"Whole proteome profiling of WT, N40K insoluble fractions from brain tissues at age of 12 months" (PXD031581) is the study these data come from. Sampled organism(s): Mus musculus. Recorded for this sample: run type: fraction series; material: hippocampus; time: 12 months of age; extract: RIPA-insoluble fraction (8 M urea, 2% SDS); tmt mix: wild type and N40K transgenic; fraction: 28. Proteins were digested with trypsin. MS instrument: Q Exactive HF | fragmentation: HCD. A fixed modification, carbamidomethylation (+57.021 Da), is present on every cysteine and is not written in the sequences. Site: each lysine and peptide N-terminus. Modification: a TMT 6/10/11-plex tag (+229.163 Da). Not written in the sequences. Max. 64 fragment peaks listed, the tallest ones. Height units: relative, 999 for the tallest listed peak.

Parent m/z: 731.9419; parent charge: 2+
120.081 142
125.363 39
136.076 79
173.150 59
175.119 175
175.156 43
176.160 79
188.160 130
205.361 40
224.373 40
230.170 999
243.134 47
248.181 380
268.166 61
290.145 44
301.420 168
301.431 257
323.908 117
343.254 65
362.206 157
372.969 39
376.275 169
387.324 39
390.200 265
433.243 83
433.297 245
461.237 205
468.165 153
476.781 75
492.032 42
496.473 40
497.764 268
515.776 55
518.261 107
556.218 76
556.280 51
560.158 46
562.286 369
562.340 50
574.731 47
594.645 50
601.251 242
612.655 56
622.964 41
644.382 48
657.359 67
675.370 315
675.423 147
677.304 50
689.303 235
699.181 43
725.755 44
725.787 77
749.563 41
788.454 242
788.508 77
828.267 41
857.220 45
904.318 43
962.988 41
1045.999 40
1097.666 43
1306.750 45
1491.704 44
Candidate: CATILLQ(+0.98)GK
Confidence in the match: 0.99
Molecular formula: C59[13C]8H117N13[15N]2O18S; Bond coverage: 8 of 8; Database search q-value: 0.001; Organism: Mus musculus
Interpreted peaks: 230.17 tag ion | 362.21 a1 | 376.28 y1 | 390.20 b1 | 433.24 a2 | 433.30 y2 | 461.24 b2 | 562.29 b3 | 562.34 y3 | 657.36 b4-H2O | 675.37 b4 | 675.42 y4 | 788.45 b5 | 788.51 y5